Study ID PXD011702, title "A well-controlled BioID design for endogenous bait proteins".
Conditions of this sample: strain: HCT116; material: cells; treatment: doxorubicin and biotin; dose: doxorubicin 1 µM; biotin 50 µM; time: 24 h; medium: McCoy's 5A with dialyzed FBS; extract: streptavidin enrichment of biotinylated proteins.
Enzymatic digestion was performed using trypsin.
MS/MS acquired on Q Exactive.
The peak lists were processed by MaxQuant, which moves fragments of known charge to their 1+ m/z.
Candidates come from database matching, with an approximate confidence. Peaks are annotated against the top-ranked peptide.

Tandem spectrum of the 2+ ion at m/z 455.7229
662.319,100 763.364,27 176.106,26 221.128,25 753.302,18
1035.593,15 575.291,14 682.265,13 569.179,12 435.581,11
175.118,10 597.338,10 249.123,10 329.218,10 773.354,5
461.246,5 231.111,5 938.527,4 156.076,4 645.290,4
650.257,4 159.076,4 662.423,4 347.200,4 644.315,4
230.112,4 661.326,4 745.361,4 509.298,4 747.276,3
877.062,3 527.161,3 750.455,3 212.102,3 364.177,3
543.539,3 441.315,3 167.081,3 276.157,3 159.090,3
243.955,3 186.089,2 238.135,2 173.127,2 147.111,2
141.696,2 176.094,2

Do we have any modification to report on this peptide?
Negative.

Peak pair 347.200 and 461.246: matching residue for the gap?
The gap comes to 114.046. The residue that fits is asparagine (N), residue mass 114.043.

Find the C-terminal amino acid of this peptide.
Residue: arginine (R).

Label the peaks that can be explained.
175.12 [y1 +R] | 347.20 [y3 +AT] | 461.25 [y4 +N] | 575.29 [y5 +N] | 662.32 [y6 +S] | 763.36 [y7 +T] | 249.12 [b2 +FT] | 644.32 [y6-H2O] | 645.29 [y6-NH3] | 745.36 [y7-H2O] | 231.11 [b2-H2O] | 221.13 [a2]

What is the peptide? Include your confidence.
FTSNNATR (99%)

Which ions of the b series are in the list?
b2.

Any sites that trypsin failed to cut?
None.

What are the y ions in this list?
y1, y3, y4, y5, y6 and y7.

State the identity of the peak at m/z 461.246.
m/z 461.246, ion y4, the last 4 residues (NATR), charge 1+.